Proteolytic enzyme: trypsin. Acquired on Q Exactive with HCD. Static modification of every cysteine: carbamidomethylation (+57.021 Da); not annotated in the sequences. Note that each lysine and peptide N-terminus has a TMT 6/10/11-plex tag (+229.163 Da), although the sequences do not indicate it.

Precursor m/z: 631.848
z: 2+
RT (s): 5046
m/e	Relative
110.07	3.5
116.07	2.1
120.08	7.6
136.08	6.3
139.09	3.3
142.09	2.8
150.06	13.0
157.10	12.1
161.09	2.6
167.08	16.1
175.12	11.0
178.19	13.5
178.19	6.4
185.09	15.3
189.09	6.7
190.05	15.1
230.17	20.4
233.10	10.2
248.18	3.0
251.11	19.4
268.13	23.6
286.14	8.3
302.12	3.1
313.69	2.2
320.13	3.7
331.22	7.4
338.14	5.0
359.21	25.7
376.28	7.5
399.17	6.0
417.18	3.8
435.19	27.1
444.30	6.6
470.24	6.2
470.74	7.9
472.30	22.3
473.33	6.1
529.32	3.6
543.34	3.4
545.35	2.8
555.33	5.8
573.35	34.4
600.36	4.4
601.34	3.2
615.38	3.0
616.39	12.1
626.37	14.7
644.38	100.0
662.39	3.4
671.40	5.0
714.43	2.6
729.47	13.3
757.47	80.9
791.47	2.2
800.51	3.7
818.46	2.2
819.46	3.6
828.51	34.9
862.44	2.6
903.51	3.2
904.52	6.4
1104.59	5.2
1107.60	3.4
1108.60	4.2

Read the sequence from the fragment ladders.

Converting the precursor at m/z 631.848 (2+) to neutral mass gives 1261.681 Da.

y-ion ladder, read starting at the C-terminus, from H2O plus a proton (19.018):
y1 150.06: +131.04 = M
y2 251.11: +101.05 = T
y3 338.14: +87.03 = S
y4 435.19: +97.05 = P
Subtracting the last y ion from MH+: 827.50 = an unresolved gap

In the b series, reading runs from the N-terminus and begins at a proton (1.007):
b1 359.21: +358.20 = E with the terminal +229.16
b2 472.30: +113.09 = L/I
b3 573.35: +101.05 = T
b4 644.38: +71.03 = A
b5 757.47: +113.09 = L/I
b6 828.51: +71.04 = A

EITALAPSTM, calculated mass 1261.679 Da, is the peptide that was matched. Caveat: nothing in these steps tells L from I.

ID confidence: 0.99
Peak annotations:
y_1	150.06
y_2	251.11
y_3	338.14
y_4	435.19
b_1	359.21
b_2	472.30
b_3	573.35
b_4	644.38
b_5	757.47
b_6	828.51
y_2-18	233.10
y_3-18	320.13
y_4-18	417.18
b_3-18	555.33
b_4-18	626.37
a_1	331.22
a_2	444.30
a_3	545.35
a_4	616.39
a_5	729.47
a_6	800.51
internal PS-28	157.10
internal ST-28	161.09
internal PS-18	167.08
internal PS	185.09
internal ST	189.09
internal PST-18	268.13
internal PST	286.14
cleaved tag	230.17